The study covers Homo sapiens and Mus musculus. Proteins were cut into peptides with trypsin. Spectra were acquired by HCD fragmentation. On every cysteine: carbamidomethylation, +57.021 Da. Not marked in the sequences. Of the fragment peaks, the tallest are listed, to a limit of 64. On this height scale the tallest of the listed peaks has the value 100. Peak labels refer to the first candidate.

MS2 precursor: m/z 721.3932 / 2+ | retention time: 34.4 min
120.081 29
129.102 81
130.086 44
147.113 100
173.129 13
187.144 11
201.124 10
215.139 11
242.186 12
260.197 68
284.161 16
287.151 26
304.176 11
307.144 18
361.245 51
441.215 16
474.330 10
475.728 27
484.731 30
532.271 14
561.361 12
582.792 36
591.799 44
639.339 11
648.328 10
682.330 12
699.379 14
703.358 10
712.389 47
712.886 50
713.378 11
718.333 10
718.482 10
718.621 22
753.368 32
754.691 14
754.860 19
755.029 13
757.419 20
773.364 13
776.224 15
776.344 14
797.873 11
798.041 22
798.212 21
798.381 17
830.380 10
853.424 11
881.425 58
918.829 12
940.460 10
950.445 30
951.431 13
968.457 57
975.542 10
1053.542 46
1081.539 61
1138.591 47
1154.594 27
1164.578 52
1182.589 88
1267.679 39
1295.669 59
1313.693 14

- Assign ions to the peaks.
  147.113	y1+ +K
260.197	y2+ +L
361.245	y3+ +T
474.330	y4+ +L
561.361	y5+ +S
975.542	y10+
304.176	b2+ +FR
682.330	b6+
753.368	b7+ +A
881.425	b8+ +Q
441.215	b8++
968.457	b9+ +S
484.731	b9++
1081.539	b10+ +L
1182.589	b11+ +T
591.799	b11++
1295.669	b12+ +L
129.102	y1-H2O+
130.086	y1-NH3+
242.186	y2-H2O+
287.151	b2-NH3+
950.445	b9-H2O+
951.431	b9-NH3+
475.728	b9-H2O++
532.271	b10-H2O++
1164.578	b11-H2O+
582.792	b11-H2O++
639.339	b12-H2O++
853.424	a8+
940.460	a9+
1053.542	a10+
1154.594	a11+
1267.679	a12+
712.389	precursor-H2O++
712.886	precursor-NH3++
173.129	SL-CO internal
187.144	LT-CO internal
201.124	SL internal
215.139	LT internal
120.081	immonium F

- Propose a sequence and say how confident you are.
  FRYGGTAQSLTLK
Certainty: 0.99